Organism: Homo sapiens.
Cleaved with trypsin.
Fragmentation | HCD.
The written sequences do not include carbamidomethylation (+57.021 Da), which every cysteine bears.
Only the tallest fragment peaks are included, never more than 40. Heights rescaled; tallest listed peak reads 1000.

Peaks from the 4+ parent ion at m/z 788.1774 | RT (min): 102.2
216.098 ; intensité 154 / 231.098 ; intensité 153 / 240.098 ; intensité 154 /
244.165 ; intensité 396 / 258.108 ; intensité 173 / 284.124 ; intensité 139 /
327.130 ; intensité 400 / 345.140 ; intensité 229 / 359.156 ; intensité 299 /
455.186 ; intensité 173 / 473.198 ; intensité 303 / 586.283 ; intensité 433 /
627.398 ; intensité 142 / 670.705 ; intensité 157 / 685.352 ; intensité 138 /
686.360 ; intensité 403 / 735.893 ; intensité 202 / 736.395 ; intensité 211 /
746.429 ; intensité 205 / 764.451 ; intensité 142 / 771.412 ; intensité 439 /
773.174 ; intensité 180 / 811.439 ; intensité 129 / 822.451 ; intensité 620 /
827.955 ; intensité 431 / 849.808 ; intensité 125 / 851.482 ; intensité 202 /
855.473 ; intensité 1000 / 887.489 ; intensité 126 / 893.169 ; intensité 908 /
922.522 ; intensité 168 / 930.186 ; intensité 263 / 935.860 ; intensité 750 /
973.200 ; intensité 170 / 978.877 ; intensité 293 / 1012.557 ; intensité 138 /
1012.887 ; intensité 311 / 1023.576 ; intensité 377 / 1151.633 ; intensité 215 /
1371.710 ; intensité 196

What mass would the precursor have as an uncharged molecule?
By the relation M = (m/z − 1.00728) × 4, M is 3148.680 Da.

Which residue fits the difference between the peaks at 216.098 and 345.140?
Here the gap is 129.042, a match for glutamate (E) with its residue mass of 129.043.

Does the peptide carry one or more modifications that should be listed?
Yes. On the peptide: carbamylation on the N-terminus.

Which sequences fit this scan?
[+43.0058]-ATEQLVNDILRQALAVGYQTASHNRIPK (prob. 99%)

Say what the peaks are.
b2	216.098
int. TE	231.098
int. EQ-H2O	240.098
y2	244.165
int. EQ	258.108
b3-H2O	327.130
b3	345.140
int. TEQ	359.156
b4-H2O	455.186
b4	473.198
b5	586.283
y5	627.398
y18^3+	670.705
b6	685.352
y12^2+	686.360
y13^2+	735.893
y13^2+ isotope	736.395
y6	764.451
y14^2+	771.412
y22^3+	822.451
y15^2+	827.955
y7	851.482
y23^3+	855.473
y24^3+	893.169
y8	922.522
y25^3+	935.860
y26^3+	978.877
y27^3+	1012.557
y27^3+ isotope	1012.887
y9	1023.576
y10	1151.633
y12	1371.710

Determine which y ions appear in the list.
y2, y5, y6, y7, y8, y9, y10, y12, y13, y14, y15, y18, y22, y23, y24, y25, y26 and y27.

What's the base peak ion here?
That peak, m/z 855.473, is y23^3+: the last 23 residues (VNDILRQALAVGYQTASHNRIPK), charge 3+.

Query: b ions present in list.
b2, b3, b4, b5 and b6.

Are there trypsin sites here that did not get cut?
Yes: after R11 and R25 (2 in all).